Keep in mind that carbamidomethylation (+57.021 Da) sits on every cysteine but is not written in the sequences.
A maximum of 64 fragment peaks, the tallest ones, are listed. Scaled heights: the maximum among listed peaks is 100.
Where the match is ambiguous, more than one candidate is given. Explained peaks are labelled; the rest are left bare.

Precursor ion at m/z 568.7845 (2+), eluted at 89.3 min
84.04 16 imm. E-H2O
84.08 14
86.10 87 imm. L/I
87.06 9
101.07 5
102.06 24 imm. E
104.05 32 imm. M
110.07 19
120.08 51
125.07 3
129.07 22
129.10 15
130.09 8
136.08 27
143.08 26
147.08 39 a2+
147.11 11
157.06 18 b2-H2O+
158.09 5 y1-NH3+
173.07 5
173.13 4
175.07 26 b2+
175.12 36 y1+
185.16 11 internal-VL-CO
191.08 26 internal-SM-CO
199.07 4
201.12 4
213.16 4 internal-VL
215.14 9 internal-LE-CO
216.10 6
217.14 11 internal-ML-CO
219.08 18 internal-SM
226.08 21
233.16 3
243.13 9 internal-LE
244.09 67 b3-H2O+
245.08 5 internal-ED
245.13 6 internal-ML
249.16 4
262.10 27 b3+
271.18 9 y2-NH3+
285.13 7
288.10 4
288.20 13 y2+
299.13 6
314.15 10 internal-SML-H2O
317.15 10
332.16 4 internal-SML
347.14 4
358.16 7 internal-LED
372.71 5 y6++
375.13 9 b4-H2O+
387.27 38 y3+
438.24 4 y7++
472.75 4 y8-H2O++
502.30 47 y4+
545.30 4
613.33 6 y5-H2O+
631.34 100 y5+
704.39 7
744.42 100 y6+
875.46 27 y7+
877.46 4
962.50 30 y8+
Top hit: SSSMLEDVLR
Confidence: 99%
Other candidates: -
PTMs: none; Theoretical neutral mass: 1135.5543 Da; Share of listed intensity explained: 74%; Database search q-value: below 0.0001; Order taken from the database: none

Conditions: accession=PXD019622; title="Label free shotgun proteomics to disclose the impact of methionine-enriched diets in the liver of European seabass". The sample derives from Dicentrarchus labrax. Sample details: material: liver; time: 85 days of feeding. For digestion, trypsin was used. The instrument used was Q Exactive.